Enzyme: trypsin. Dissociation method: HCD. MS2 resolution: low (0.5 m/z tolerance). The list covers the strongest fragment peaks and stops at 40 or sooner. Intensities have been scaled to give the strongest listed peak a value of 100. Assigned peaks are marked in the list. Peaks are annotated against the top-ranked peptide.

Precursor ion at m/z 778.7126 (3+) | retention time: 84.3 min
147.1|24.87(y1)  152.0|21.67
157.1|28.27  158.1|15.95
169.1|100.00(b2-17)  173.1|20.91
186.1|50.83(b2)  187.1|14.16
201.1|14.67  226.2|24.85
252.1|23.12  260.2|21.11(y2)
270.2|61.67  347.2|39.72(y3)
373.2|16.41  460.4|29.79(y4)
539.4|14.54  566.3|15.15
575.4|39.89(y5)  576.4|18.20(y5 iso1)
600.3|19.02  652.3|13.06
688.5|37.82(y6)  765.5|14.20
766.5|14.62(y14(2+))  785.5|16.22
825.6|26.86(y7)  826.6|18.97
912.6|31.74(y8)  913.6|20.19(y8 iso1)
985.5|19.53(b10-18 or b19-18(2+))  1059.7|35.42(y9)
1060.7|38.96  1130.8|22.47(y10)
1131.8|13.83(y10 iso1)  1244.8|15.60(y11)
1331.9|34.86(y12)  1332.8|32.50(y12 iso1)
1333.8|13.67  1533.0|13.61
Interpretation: GQPATMGC[Carbamidomethyl]SISNAFSHIDISLK, probability 0.99
Mods: carbamidomethylation on C8; Elemental formula: C99H160N28O33S2; Calculated monoisotopic mass: 2333.1144 Da; Order taken from the database: G1-Q2, P3-C8, S9-I10